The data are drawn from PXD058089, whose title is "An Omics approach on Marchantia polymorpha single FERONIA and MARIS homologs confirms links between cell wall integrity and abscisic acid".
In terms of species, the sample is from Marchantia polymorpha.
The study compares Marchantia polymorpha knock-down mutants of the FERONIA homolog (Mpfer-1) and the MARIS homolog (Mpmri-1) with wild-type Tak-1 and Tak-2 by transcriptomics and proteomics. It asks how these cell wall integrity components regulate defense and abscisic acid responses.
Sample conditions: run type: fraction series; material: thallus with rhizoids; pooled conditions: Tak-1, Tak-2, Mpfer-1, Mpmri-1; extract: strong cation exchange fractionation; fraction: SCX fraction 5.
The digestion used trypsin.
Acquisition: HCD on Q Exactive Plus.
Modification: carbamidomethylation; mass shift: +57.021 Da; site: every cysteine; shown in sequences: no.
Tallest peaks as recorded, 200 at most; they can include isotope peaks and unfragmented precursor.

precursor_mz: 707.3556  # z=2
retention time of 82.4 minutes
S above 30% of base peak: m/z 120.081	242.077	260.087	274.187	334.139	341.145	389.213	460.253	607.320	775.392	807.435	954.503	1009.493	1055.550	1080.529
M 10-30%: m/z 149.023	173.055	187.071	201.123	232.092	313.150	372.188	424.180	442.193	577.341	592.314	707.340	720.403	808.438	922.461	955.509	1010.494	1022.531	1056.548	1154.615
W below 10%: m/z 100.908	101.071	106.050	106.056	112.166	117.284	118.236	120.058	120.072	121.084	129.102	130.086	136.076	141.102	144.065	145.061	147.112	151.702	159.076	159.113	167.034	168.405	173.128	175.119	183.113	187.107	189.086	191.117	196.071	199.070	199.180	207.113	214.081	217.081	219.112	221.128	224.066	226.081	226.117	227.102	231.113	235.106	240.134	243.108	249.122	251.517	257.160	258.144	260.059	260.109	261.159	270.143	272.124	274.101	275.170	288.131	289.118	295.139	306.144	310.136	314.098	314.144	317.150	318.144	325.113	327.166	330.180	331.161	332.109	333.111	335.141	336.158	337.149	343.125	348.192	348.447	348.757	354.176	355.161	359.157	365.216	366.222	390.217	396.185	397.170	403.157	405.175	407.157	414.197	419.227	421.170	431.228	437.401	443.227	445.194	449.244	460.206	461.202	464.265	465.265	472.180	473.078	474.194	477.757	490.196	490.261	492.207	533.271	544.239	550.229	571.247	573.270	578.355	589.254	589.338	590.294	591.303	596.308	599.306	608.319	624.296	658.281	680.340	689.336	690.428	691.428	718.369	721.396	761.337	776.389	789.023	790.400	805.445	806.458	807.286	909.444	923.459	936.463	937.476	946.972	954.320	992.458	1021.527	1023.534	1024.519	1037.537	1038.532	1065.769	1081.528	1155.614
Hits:
1. DGSVTFSLFANQK - 99%
PTMs: none
Calculated monoisotopic mass: 1412.6936 Da
Bonds covered: 11 of 12
Order taken from the database: D1-G2
Peaks accounted for: immonium Q 101.07, immonium F 120.08, immonium F iso1 121.08, y(1)-H2O 129.10, y(1)-NH3 130.09, a(2) 145.06, y(1) 147.11, SV-CO internal 159.11, b(2) 173.06, VT-CO internal 173.13, VT-H2O internal 183.11, SV internal 187.11, FA-CO internal 191.12, VT internal 201.12, FS-CO internal 207.11, FA internal 219.11, TF-CO internal 221.13, TF-H2O internal 231.11, a(3) 232.09, FS internal 235.11, b(3)-H2O 242.08, NQ internal 243.11, TF internal 249.12, y(2)-H2O 257.16, y(2)-NH3 258.14, b(3) 260.09, LF internal 261.16, y(2) 275.17, ANQ internal 314.14, VTF-H2O internal 330.18, a(4) 331.16, b(4)-H2O 341.15, VTF internal 348.19, b(4) 359.16, y(3)-NH3 372.19, y(3) 389.21, y(3) iso1 390.22, SLFA internal 419.23, b(5)-H2O 442.19, y(4)-NH3 443.23, b(5) 460.21, y(4) 460.25, y(8)^2+ 477.76, y(5)-NH3 590.29, y(5) 607.32, y(5) iso1 608.32, y(6) 720.40, y(7) 807.44, y(7) iso1 808.44, y(8)-NH3 937.48, y(8) 954.50, y(8) iso1 955.51, y(9)-H2O 1037.54, y(9)-NH3 1038.53, y(9) 1055.55, y(9) iso1 1056.55, y(10) 1154.62, y(10) iso1 1155.61
Probable co-eluting peptide: DAFASFGEVTDVR, charge 2, m/z 707.34; its peaks: y(1) 175.12, b(2) 187.07, y(2) 274.19, b(3) 334.14, b(4) 405.18, y(4) 490.26, b(5) 492.21, y(6) 718.37, y(7) 775.39, y(8) 922.46, y(9) 1009.49, y(10) 1080.53